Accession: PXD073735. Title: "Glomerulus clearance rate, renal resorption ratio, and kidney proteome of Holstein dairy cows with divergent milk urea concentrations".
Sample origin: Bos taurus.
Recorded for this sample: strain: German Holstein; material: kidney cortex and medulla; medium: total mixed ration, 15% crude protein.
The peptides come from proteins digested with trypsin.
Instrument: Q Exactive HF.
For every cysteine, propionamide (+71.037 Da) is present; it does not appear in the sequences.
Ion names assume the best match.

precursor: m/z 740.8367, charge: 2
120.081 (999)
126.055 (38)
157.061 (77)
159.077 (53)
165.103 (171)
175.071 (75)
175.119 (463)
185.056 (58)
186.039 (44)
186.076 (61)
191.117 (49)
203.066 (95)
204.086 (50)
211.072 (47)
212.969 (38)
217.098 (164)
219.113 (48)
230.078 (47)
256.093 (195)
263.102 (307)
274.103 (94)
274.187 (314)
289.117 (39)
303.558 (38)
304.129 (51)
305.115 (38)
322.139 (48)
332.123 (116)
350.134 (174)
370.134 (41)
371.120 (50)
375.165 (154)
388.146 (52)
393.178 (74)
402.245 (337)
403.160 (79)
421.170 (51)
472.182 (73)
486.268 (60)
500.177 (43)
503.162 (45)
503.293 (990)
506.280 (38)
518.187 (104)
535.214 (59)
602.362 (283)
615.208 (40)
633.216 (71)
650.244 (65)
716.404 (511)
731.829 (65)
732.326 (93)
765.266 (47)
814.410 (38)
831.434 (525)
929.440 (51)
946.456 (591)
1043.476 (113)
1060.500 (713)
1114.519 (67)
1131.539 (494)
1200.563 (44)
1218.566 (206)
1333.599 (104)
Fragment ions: 120.081 -> imm. F | 503.293 -> y_4 | 1060.500 -> y_9 | 946.456 -> y_8 | 831.434 -> y_7 | 716.404 -> y_6 | 1131.539 -> y_10 | 175.119 -> y_1 | 402.245 -> y_3 | 274.187 -> y_2 | 263.102 -> b_2 | 602.362 -> y_5 | 1218.566 -> y_11 | 256.093 -> int N(+0.98)SA-H2O | 350.134 -> b_3 | 332.123 -> b_3-H2O | 1043.476 -> y_9-NH3 | 518.187 -> b_5-NH3 | 1333.599 -> y_12 | 203.066 -> int N(+0.98)S | 274.103 -> int N(+0.98)SA | 732.326 -> parent-NH3++ | 403.160 -> b_4-H2O | 175.071 -> int N(+0.98)S-CO | 393.178 -> a_4 | 633.216 -> b_6-NH3 | 1114.519 -> y_10-NH3 | 731.829 -> parent-H2O++ | 650.244 -> b_6 | 486.268 -> y_4-NH3 | 535.214 -> b_5 | 185.056 -> int N(+0.98)S-H2O | 159.077 -> int SA | 388.146 -> int N(+0.98)SAN | 421.170 -> b_4 | 929.440 -> y_8-NH3 | 322.139 -> a_3 | 230.078 -> int ND | 765.266 -> b_7 | 1200.563 -> y_11-H2O | 814.410 -> y_7-NH3
Best candidate: FN(+0.98)SANDDNVTQVR
Certainty: high
Modifications: deamidation on N2
Chemical formula: C60H93N19O25
Calculated monoisotopic mass: 1479.6590 Da
Share of listed intensity explained: 86%
Cleavages seen: 12 of 12
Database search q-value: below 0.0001